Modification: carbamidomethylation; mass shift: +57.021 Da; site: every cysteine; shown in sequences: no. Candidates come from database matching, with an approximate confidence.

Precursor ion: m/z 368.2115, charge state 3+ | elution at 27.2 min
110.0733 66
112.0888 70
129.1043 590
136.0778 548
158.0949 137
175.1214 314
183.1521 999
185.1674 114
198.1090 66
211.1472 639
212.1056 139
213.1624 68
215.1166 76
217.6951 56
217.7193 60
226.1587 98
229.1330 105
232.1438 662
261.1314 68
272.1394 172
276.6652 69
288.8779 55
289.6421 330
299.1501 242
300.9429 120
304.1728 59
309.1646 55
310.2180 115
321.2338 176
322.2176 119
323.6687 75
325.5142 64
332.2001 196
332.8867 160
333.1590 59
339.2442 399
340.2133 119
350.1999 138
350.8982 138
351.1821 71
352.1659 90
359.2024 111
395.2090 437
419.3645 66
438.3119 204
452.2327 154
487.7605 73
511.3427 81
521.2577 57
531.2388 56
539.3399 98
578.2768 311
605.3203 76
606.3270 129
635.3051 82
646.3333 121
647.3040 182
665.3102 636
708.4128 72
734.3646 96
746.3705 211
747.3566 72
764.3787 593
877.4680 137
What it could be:
1. KIVFYGYGR | 0.99
PTMs: none
Intensity explained: 22%
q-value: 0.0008
Precursor neutral mass: 1101.613 Da
Stretches of unproven order: I2-Y5
Marked peaks:
- 112.0888: Imm-R-NH3
- 136.0778: Imm-Y
- 158.0949: y1-NH3
- 175.1214: y1
- 198.1090: y3++
- 215.1166: y2-NH3
- 232.1438: y2
- 325.5142: y8+++
- 395.2090: y3
- 452.2327: y4
- 487.7605: y8++
- 708.4128: b6

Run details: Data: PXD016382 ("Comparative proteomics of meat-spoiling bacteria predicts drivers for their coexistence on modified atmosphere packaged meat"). Sample conditions: material: bacterial cells; medium: meat simulation medium; time: exponential growth phase. Enzymatic digestion was performed using trypsin. Peptides were fragmented with HCD and the spectra were recorded on Q Exactive HF-X.